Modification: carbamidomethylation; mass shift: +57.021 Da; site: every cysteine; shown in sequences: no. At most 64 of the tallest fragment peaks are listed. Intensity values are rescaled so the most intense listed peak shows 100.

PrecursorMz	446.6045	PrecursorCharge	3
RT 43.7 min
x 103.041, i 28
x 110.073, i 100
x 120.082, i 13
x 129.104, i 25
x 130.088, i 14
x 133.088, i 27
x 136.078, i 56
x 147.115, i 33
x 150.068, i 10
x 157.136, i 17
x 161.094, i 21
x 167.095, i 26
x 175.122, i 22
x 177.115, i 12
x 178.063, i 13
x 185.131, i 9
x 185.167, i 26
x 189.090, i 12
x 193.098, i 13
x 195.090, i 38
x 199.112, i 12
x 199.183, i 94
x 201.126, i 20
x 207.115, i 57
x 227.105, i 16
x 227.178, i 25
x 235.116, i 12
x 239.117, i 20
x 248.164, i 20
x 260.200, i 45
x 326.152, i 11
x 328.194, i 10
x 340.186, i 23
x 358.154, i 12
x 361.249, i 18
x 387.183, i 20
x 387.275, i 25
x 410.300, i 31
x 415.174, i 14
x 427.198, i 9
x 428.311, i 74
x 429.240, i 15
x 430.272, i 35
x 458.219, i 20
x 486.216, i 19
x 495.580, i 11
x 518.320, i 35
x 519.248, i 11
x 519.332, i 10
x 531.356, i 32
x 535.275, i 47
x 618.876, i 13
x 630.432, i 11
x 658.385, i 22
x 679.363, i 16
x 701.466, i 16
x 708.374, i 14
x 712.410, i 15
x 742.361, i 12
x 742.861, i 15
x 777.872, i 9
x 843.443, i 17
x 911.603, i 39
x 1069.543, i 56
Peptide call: TSTHPLAVGILTK - 99%
PTMs: none; Formula: C60H104N16O18; Mass error: +15.1 ppm; Intensity explained: 25%; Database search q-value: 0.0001; Organism: Carnobacterium maltaromaticum; Measured neutral mass: 1336.792 Da
Assignments: 110.07 is immonium H; 129.10 is y1-H2O+; 130.09 is y1-NH3+; 147.12 is y1+; 161.09 is a2+; 189.09 is b2+; 248.16 is y2+; 326.15 is STH internal; 361.25 is y3+; 427.20 is b4+; 531.36 is y5+; 618.88 is y12++; 630.43 is y6+; 701.47 is y7+; 708.37 is b7+; 911.60 is y9+
Probably co-isolated: LLAGYGHPEMGHMLVR (4+), giving 175.12 is y1+; 227.18 is b2+; 387.28 is y3+; 518.32 is y4+; 843.44 is y7+; 1069.54 is y9+

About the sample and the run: Conditions of this sample: material: bacterial cells; medium: meat simulation medium; time: exponential growth phase. Enzyme: trypsin. The mass spectrometer used was Q Exactive HF-X, with HCD as the fragmentation method.